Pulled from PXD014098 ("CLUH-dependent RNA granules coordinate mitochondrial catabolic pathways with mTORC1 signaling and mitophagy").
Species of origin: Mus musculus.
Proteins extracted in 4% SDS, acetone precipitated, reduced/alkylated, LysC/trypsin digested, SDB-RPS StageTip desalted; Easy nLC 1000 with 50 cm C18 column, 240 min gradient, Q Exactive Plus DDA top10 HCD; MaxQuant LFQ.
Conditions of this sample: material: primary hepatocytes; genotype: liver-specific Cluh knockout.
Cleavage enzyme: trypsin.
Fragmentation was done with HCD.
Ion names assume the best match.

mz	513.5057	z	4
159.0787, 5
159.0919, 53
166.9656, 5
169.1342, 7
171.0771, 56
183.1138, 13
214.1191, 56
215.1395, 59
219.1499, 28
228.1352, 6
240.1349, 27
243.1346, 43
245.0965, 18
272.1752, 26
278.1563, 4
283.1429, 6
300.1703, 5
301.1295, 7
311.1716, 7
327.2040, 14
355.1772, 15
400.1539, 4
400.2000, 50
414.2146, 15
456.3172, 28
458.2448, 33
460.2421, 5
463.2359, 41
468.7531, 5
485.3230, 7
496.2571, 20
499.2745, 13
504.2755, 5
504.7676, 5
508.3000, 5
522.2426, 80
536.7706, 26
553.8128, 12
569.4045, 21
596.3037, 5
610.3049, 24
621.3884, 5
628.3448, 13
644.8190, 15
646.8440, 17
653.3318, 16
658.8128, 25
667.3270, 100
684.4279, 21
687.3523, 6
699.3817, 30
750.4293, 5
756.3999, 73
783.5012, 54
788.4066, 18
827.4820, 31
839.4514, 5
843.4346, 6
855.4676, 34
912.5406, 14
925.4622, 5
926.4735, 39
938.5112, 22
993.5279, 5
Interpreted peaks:
ion	m/z
y2	278.1563
y4	522.2426
b7	788.4066
b8	925.4622
b8++	463.2359
b9++	536.7706
b10++	610.3049
b11++	667.3270
y4-CH4SO	458.2448
b11-NH3++	658.8128
int(NPV)	311.1716
Proposed peptide: QDRFAGLHFFNPVPM[Oxidation]MK - 0.70; else QDRFAGLHFFNPVPMM[Oxidation]K - 0.25
Taxon: Mus musculus; Observed mass: 2049.994 Da